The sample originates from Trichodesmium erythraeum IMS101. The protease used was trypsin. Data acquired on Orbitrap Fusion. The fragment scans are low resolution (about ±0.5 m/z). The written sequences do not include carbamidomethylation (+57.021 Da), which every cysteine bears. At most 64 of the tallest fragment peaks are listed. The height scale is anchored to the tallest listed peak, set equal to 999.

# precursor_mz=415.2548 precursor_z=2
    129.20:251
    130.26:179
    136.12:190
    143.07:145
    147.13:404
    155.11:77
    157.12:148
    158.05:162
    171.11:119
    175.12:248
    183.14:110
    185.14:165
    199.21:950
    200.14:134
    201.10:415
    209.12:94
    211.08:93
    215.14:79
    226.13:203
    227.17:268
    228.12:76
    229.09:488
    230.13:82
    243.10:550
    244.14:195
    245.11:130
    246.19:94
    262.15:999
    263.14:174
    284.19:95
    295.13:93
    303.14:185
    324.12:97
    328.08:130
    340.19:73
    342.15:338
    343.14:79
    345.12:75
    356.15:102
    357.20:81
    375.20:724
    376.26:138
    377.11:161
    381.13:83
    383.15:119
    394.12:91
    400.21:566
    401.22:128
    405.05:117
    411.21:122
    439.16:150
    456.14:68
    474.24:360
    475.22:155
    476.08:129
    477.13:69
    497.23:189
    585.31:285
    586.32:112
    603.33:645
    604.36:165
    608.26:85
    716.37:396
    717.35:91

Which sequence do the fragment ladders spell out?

The precursor sits at m/z 415.2548 with charge 2+, so the neutral mass is 828.495 Da.

For the y series, read from the C-terminus and start from water plus a proton (19.018):
y1 147.13: +128.11 = K/Q
y2 262.15: +115.02 = D
y3 375.20: +113.05 = L/I
y4 474.24: +99.04 = V
y5 603.33: +129.09 = E
y6 716.37: +113.04 = L/I
Going from the last y ion to the whole peptide (MH+): 113.13 = L/I

b series read N-terminus first; origin at a proton (1.007):
b2 227.17: +226.16 = a gap, perhaps E + P, or L/I + L/I
b3 356.15: +128.98 = E

Calculated mass 828.496 Da; matched peptide LLEVLDK. The ladders do not distinguish L from I or K from Q.

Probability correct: 0.99
Peak assignments: y2 at 262.15; a2 at 199.21; y3 at 375.20; y5 at 603.33; y1 at 147.13; y6 at 716.37; y4 at 474.24; y5-H2O at 585.31; b2 at 227.17; y5 M+1 at 604.36; y4 M+1 at 475.22; y3 M+1 at 376.26; b3 at 356.15; b2-H2O at 209.12; y6 M+1 at 717.35; y4-H2O at 456.14